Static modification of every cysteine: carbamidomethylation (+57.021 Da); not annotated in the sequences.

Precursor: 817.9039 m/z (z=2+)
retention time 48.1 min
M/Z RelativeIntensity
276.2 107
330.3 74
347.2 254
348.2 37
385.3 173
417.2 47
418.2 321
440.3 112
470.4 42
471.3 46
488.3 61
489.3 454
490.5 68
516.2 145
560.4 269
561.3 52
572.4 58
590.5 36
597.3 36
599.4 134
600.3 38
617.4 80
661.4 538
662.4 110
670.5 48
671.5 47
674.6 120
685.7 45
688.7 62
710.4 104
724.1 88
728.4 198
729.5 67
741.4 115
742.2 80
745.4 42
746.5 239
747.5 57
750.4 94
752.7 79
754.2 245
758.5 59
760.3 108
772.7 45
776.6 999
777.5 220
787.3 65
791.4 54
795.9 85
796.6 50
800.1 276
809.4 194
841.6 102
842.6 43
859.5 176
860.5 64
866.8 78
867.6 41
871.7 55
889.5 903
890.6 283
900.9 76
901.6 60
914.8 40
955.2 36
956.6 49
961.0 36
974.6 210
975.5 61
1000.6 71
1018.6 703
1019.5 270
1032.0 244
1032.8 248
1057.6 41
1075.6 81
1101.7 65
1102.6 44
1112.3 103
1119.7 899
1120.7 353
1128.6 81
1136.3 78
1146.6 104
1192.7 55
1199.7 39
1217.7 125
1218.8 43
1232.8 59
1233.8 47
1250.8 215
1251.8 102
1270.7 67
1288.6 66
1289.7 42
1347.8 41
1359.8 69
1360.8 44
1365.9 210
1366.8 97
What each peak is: y2 (276.2) | y3-NH3 (330.3) | y3 (347.2) | b4 (385.3) | y4 (418.2) | y5-H2O (471.3) | a5 (488.3) | y5 (489.3) | y5 iso1 (490.5) | b5 (516.2) | y6 (560.4) | y6 iso1 (561.3) | b6-H2O (599.4) | b6-H2O iso1 (600.3) | b6 (617.4) | y7 (661.4) | y7 iso1 (662.4) | y14-H2O++ (724.1) | b7-H2O (728.4) | b7-H2O iso1 (729.5) | b7 (746.5) | b7 iso1 (747.5) | y8-H2O (758.5) | y8 (776.6) | y8 iso1 (777.5) | b8 (859.5) | b8 iso1 (860.5) | y9 (889.5) | y9 iso1 (890.6) | b9 (974.6) | b9 iso1 (975.5) | y10-H2O (1000.6) | y10 (1018.6) | y10 iso1 (1019.5) | b10-H2O (1057.6) | b10 (1075.6) | y11-H2O (1101.7) | y11 (1119.7) | y11 iso1 (1120.7) | b11-H2O (1128.6) | b11 (1146.6) | b12-H2O (1199.7) | b12 (1217.7) | b12 iso1 (1218.8) | y12-H2O (1232.8) | y12-H2O iso1 (1233.8) | y12 (1250.8) | y12 iso1 (1251.8) | b13-H2O (1270.7) | b13 (1288.6) | b13 iso1 (1289.7) | b14 (1359.8) | b14 iso1 (1360.8)
Leading candidate: LGVDMTELDTAAAATR (prob. 99%)
Molecular formula: C67H115N19O26S; Error: -3.0 ppm; Share of listed intensity explained: 71%; Backbone bonds with an ion: 11 of 15; Species: Trypanosoma brucei

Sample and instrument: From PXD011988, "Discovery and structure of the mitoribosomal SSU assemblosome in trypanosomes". Taxonomy: Trypanosoma brucei brucei TREU927. Reduction (TCEP), alkylation (iodoacetamide), Lys-C and trypsin digestion, Sep-Pak tC18 cleanup; LC-MS/MS on LTQ Orbitrap Elite, 120,000 resolution MS1, ion trap fragmentation. Sample conditions: strain: TREU927; material: affinity-purified mitoribosomal small subunit assembly intermediate. The digestion used trypsin. Source instrument: LTQ Orbitrap Elite. MS2 resolution: low (0.5 m/z tolerance).